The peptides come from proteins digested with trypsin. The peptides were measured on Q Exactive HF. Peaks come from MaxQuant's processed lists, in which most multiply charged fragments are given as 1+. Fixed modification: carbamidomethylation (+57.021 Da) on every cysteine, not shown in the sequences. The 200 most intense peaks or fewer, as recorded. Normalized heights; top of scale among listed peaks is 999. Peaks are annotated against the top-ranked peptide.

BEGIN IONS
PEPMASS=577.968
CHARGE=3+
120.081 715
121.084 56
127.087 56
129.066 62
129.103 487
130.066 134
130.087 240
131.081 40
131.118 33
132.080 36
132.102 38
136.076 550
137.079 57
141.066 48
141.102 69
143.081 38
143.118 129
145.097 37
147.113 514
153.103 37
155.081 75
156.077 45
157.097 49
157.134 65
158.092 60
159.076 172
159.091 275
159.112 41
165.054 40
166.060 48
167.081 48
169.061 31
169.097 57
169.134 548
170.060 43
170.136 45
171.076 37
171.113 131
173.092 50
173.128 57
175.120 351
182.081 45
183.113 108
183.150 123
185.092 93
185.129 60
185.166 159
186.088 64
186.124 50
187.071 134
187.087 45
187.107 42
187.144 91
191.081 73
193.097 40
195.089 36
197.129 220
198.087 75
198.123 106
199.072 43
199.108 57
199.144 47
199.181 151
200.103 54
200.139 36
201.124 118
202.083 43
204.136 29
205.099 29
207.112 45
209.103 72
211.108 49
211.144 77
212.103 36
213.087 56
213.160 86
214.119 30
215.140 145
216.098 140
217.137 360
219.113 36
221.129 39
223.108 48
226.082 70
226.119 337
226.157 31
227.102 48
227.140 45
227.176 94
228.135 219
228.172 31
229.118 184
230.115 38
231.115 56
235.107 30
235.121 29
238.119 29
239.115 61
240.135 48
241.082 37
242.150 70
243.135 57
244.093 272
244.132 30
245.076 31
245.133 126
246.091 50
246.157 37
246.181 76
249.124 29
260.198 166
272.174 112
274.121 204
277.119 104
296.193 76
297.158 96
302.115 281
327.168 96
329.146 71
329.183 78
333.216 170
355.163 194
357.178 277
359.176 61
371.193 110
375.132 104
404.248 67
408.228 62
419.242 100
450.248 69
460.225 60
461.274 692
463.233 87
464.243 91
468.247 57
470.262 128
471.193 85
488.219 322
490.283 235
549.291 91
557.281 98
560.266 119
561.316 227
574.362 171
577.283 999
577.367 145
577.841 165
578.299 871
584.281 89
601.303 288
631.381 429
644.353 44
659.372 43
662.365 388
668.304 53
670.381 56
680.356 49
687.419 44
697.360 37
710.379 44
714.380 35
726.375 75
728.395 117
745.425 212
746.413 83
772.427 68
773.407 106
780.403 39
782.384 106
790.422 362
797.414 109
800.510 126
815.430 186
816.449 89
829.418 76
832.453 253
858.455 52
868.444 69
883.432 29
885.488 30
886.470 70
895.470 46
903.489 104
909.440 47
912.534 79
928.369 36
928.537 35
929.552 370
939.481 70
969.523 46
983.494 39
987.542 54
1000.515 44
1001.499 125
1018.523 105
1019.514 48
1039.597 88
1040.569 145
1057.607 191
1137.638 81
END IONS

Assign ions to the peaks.
147.11 y1 +K
246.18 y2 +V
333.22 y3 +S
404.25 y4 +A
461.27 y5 +G
574.36 y6 +L
631.38 y7 +G
745.43 y8 +N
832.45 y9 +S
903.49 y10 +A
1018.52 y11 +D
245.13 b2 +LM
359.18 b3 +N
488.22 b4 +E
601.30 b5 +L
714.38 b6 +L
829.42 b7 +D
129.10 y1-H2O
130.09 y1-NH3
228.17 y2-H2O
728.40 y8-NH3
815.43 y9-NH3
885.49 y10-H2O
886.47 y10-NH3
1000.52 y11-H2O
1001.50 y11-NH3
471.19 b4-NH3
584.28 b5-NH3
697.36 b6-NH3
883.43 b8-NH3
217.14 a2
460.23 a4
198.09 int. GAS-H2O
216.10 int. GAS
228.14 int. GLG
242.15 int. LGA
329.18 int. LGAS
357.18 int. NEL
470.26 int. NELL

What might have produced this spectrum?
LMNELLDASNGLGASVK (prob. 0.99)

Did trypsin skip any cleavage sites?
Zero missed sites.